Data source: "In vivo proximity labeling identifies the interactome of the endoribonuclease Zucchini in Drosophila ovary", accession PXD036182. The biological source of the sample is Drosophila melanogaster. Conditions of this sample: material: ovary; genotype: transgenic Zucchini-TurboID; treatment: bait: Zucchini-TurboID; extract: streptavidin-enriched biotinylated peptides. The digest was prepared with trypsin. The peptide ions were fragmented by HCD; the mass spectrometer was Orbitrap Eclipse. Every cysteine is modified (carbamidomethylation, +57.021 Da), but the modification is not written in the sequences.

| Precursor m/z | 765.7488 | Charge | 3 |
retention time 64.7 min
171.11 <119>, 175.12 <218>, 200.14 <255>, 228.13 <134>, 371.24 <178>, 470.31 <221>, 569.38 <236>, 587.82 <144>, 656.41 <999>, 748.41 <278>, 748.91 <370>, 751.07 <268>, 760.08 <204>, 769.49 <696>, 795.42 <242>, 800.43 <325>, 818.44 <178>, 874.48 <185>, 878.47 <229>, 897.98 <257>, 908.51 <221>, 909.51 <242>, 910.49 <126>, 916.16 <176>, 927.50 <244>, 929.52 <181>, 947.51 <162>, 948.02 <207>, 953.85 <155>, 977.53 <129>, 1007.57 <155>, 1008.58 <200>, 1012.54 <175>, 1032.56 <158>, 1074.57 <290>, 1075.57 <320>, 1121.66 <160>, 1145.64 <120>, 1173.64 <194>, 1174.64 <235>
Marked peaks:
m/z 175.12: y1 +R
m/z 748.41: y12 2+
m/z 897.98: y15 2+ +ALD
m/z 947.51: y16 2+ +V
m/z 800.43: b8
m/z 1012.54: b18 2+
m/z 818.44: y6-NH3
m/z 1032.56: y8-NH3
m/z 1145.64: y9-NH3
m/z 760.08: p-NH3 3+
m/z 748.91: y12 2+ 13C
m/z 948.02: y16 2+ 13C
Top candidate: SGTRVALDMTTLTIMRYLPR (highly likely, 90%)
Monoisotopic mass: 2294.2239 Da | Intensity explained: 28% | Bonds covered: 5 of 19 | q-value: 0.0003 | Observed mass: 2294.225 Da | Order taken from the database: S1-R4, A6-D8, M9-L18